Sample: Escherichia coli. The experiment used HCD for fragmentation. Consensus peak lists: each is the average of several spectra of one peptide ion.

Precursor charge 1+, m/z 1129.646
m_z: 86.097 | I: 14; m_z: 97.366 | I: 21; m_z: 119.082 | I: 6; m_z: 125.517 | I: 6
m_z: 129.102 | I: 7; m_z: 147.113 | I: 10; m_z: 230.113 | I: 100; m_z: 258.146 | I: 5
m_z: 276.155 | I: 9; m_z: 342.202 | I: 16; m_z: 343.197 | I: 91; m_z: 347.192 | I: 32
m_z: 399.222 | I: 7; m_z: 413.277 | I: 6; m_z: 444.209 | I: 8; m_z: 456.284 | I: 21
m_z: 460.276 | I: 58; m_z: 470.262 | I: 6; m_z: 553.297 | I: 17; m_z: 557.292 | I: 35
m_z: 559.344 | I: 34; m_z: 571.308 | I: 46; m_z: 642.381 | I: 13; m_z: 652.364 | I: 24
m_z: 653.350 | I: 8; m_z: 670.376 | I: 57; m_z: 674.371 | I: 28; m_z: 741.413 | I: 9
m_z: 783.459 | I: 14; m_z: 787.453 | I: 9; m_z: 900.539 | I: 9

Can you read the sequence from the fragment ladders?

Precursor neutral mass is 1128.639 Da (m/z 1129.646, charge state 1+).

y series, C-terminal end first, starting from the mass of water plus a proton (19.018):
y1 147.113: +128.095 = K
y2 276.155: +129.042 = E
y3 347.192: +71.037 = A
y4 460.276: +113.084 = L/I
y5 559.344: +99.068 = V
y6 674.371: +115.027 = D
y7 787.453: +113.082 = L/I
y8 900.539: +113.086 = L/I
Remaining mass between the last y ion and MH+: 229.11 = a gap (could be Q + T, in either order)

Here is the b series, read from the N-terminus and starting from a proton (1.007):
b2 230.113: +229.106 = a gap (could be Q + T, in either order)
b3 343.197: +113.084 = L/I
b4 456.284: +113.087 = L/I
b5 571.308: +115.024 = D
b6 670.376: +99.068 = V
b7 783.459: +113.083 = L/I
End of the b ladder to MH+ - H2O: 328.18 = residues not identified by this step

What the steps support is {229.106}LLDVLAEK; they leave the rest open. L is written for L/I.

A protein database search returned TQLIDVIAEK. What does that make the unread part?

TQ accounts for the 229.106 gap (calc. 229.106).
The whole peptide comes to 1128.639 Da, against 1128.639 measured.

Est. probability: 99%
Ions assigned:
mz,ion
86.097,immonium L/I
129.102,y1-H2O
147.113,y1
230.113,b2
258.146,y2-H2O
276.155,y2
342.202,internal-LID
343.197,b3
347.192,y3
399.222,internal-DVIA
456.284,b4
460.276,y4
470.262,internal-QLID
553.297,b5-H2O
559.344,y5
571.308,b5
642.381,a6
652.364,b6-H2O
653.350,b6-NH3
670.376,b6
674.371,y6
783.459,b7
787.453,y7
900.539,y8